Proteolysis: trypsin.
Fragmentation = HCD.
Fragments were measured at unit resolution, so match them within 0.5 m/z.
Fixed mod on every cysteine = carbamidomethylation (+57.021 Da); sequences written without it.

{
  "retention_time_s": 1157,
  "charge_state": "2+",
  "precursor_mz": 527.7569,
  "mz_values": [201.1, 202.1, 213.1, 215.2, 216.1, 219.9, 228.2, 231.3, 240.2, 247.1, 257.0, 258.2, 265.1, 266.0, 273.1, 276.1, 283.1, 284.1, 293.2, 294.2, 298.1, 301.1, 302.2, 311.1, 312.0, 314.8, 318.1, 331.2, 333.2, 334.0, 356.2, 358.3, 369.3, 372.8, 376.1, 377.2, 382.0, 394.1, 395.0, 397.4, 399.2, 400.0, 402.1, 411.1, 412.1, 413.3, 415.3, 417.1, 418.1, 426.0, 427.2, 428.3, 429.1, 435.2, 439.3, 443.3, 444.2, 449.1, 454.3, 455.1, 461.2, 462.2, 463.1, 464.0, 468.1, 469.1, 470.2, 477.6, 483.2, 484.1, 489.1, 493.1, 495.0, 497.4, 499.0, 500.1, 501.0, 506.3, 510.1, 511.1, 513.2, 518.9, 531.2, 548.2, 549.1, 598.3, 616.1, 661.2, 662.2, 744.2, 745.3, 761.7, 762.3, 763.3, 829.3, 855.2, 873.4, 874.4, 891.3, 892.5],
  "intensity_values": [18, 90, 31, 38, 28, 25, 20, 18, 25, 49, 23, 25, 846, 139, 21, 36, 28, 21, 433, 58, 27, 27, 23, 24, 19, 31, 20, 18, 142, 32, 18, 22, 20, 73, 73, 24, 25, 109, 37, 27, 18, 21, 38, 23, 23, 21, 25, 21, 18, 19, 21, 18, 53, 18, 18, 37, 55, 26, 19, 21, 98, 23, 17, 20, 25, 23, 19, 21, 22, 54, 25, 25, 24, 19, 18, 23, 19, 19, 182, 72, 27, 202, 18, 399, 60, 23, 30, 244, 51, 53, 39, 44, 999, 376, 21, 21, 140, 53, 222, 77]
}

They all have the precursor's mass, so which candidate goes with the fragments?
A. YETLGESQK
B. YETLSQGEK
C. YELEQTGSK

B

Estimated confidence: 0.99
Peak identities:
mz,ion
276.1,y2
333.2,y3
461.2,y4
548.2,y5
661.2,y6
762.3,y7
293.2,b2
394.1,b3
873.4,y8-H2O
376.1,b3-H2O
265.1,a2
891.3,y8 or b8-NH3
518.9,p-H2O++
377.2,b3-H2O isotope
395.0,b3 isotope
462.2,y4 isotope
549.1,y5 isotope
662.2,y6 isotope
763.3,y7 isotope